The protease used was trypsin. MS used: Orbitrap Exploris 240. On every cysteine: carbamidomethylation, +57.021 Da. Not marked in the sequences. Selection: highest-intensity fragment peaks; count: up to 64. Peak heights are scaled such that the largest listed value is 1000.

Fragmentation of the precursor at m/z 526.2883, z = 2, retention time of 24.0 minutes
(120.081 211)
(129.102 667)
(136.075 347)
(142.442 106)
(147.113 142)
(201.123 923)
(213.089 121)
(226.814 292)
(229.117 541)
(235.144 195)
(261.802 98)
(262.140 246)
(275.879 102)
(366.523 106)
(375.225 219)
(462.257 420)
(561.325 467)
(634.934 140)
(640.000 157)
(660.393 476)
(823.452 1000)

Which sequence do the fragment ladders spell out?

The precursor, m/z 526.2883 with charge state 2+, has neutral mass 1050.562 Da.

In the y series, reading runs from the C-terminus and begins at water plus a proton (19.018):
y1 147.113: +128.095 = K
y2 262.140: +115.027 = D
y3 375.225: +113.085 = L/I
y4 462.257: +87.032 = S
y5 561.325: +99.068 = V
y6 660.393: +99.068 = V
y7 823.452: +163.059 = Y
Spacing between the final y ion and MH+: 228.12 = a gap, perhaps D + L/I, or E + V

Together the steps give [228.12]YVVSLDK, with each open stretch written as its mass. Any L could be I.

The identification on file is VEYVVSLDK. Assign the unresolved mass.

VE weighs 228.111, for the gap of 228.12.
Calculated mass 1050.560 Da; observed 1050.562 Da.

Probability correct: 99%
Peak labels: 129.102 (y1-H2O), 136.075 (imm Y), 147.113 (y1), 201.123 (a2), 229.117 (b2), 262.140 (y2), 375.225 (y3), 462.257 (y4), 561.325 (y5), 660.393 (y6), 823.452 (y7)